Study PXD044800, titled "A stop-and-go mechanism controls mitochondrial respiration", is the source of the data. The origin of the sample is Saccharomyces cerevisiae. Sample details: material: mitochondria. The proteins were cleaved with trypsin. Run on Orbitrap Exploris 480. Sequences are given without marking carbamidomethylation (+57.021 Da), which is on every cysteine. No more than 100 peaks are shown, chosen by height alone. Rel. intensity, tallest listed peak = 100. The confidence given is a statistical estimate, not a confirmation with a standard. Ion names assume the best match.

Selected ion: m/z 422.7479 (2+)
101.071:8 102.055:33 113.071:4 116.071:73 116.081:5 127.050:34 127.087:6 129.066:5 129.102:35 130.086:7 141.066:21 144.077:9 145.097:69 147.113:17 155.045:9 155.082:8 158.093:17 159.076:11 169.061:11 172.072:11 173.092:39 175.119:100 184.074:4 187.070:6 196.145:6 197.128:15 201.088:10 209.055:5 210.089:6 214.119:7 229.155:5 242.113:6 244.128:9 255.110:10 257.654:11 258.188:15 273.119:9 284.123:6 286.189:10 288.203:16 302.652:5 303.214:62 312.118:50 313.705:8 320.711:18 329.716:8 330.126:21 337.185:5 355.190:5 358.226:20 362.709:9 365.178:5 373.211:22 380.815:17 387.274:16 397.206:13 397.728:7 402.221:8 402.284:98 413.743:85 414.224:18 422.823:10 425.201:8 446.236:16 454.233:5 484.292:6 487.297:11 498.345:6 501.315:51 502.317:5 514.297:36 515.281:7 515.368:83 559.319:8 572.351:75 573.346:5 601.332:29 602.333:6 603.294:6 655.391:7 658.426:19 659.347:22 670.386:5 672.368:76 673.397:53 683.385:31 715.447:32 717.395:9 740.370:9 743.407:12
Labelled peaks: 102.055 a1, 158.093 y1-NH3, 159.076 a2, 169.061 b2-H2O, 175.119 y1, 187.070 b2, 258.188 y4 2+, 286.189 y2-NH3, 303.214 y2, 312.118 b3-H2O, 320.711 y5-H2O 2+, 329.716 y5 2+, 330.126 b3, 358.226 y6 2+, 402.284 y3, 413.743 prec-H2O 2+, 425.201 b4-H2O, 498.345 y4-NH3, 515.368 y4, 658.426 y5, 670.386 b6, 715.447 y6
Putative peptide: EGE(me)LVKR [very likely]
Modifications: methylation on E3
Calculated monoisotopic mass: 843.4814 Da
Explained intensity: 39%
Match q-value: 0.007
Protein: ATP synthase subunit alpha, mitochondrial (ATP1, P07251)
Position in protein: 121-127
Protein's organism: Saccharomyces cerevisiae